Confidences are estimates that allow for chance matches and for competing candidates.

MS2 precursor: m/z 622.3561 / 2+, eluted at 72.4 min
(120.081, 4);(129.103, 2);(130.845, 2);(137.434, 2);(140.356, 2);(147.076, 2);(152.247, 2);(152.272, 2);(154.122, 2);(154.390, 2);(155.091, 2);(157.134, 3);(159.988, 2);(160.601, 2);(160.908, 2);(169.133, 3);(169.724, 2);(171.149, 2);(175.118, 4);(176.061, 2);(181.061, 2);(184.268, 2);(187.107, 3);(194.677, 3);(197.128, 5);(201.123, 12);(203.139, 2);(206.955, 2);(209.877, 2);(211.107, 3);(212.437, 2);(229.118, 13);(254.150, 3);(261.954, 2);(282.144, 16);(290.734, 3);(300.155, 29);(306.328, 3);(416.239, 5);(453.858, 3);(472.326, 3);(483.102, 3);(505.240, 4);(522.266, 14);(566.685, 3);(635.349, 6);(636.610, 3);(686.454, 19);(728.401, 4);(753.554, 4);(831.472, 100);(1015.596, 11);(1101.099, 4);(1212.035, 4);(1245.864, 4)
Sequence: EVALPVLPYSR (almost certain, 99%)
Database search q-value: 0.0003; Organism: Candidatus Thiodictyon; Order not fixed by the main ion series: E1-V2, P5-V6, P8-S10
Ion assignments:
m/z 175.118: y1
m/z 522.266: y4
m/z 635.349: y5
m/z 831.472: y7
m/z 416.239: y7^2
m/z 1015.596: y9
m/z 229.118: b2
m/z 300.155: b3
m/z 505.240: y4-NH3
m/z 211.107: b2-H2O
m/z 282.144: b3-H2O
m/z 201.123: a2
m/z 169.133: PV-CO internal
m/z 197.128: PV internal

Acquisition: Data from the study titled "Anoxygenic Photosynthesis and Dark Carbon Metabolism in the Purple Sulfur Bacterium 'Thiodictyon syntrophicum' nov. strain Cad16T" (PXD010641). The sample was obtained from Candidatus Thiodictyon syntrophicum str. Cad16. Conditions of this sample: strain: Cad16T; genome: GCA_002813775.1; material: cells from in situ dialysis bag culture; medium: autotrophic Pfennig's medium II; setting: Lake Cadagno chemocline, in situ. Protease for the digest: trypsin. Fragmentation was carried out by HCD, with Q Exactive as the instrument.